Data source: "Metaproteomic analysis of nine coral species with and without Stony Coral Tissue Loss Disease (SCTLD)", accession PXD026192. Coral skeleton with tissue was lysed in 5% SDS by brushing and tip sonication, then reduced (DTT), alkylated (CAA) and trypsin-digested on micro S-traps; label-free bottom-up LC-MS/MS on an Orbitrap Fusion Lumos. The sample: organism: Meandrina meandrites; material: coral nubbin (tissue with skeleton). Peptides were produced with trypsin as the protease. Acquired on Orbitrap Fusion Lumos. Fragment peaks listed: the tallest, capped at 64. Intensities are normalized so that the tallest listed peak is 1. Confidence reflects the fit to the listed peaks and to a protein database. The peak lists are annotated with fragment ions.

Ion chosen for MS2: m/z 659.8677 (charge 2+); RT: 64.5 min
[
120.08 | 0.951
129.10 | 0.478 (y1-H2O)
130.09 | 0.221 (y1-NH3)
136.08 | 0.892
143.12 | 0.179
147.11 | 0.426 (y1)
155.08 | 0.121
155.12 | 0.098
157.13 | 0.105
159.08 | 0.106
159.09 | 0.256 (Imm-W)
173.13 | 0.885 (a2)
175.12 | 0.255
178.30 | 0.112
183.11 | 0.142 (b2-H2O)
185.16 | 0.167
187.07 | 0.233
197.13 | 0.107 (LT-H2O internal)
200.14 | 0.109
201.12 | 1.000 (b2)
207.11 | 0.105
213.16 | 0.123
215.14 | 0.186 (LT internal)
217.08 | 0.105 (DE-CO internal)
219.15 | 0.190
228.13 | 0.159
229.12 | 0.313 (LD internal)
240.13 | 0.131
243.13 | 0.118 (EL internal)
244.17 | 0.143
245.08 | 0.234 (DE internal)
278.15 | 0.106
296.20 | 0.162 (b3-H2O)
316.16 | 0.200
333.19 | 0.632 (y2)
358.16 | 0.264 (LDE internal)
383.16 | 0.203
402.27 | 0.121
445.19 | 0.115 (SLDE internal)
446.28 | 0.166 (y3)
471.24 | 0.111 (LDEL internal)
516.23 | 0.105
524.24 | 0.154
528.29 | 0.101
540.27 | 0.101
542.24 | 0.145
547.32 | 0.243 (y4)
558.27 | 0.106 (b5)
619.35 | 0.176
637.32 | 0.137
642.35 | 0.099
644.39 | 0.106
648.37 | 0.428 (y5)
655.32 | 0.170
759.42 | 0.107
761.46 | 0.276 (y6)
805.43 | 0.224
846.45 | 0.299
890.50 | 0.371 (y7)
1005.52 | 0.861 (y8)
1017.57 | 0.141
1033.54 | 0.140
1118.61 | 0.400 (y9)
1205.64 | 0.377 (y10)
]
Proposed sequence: LSLDELTTIWK 99%
Precursor mass error: +2.1 ppm | Explained intensity: 56% | Bond coverage: 10 of 10 | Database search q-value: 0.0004 | Measured neutral mass: 1317.721 Da | Order taken from the database: none